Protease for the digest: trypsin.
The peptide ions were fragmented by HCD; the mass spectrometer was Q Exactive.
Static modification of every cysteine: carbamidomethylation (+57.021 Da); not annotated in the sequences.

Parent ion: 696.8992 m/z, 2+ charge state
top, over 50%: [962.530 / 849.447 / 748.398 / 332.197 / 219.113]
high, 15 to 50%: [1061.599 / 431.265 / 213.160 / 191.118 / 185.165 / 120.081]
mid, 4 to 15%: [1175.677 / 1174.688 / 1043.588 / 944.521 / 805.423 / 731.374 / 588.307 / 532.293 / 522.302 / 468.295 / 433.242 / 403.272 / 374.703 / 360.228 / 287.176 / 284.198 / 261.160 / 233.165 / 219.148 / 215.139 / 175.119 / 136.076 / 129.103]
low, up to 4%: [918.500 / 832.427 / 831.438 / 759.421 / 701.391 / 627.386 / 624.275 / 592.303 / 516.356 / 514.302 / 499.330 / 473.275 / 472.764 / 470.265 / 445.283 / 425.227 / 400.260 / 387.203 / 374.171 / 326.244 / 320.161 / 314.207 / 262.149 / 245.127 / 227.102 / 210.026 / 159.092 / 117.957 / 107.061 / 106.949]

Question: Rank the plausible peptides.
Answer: AFIVLTPEFLSR [confident, 99%]

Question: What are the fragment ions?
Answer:
mz,ion
175.119,y1
262.149,y2
522.302,y4
748.398,y6
374.703,y6++
849.447,y7
425.227,y7++
962.530,y8
1061.599,y9
1174.688,y10
219.113,b2
332.197,b3
431.265,b4
245.127,y2-NH3
731.374,y6-NH3
831.438,y7-H2O
832.427,y7-NH3
944.521,y8-H2O
472.764,y8-H2O++
1043.588,y9-H2O
627.386,b6-H2O
191.118,a2
403.272,a4
185.165,int(IV-CO)
213.160,int(IV)
215.139,int(LT)
227.102,int(PE)
233.165,int(FI-CO)
261.160,int(FI)
314.207,int(VLT)
326.244,int(IVL)
360.228,int(FIV)
374.171,int(PEF)
120.081,immonium F

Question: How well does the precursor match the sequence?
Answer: The error is +1.8 ppm relative to the theoretical m/z of 696.8979.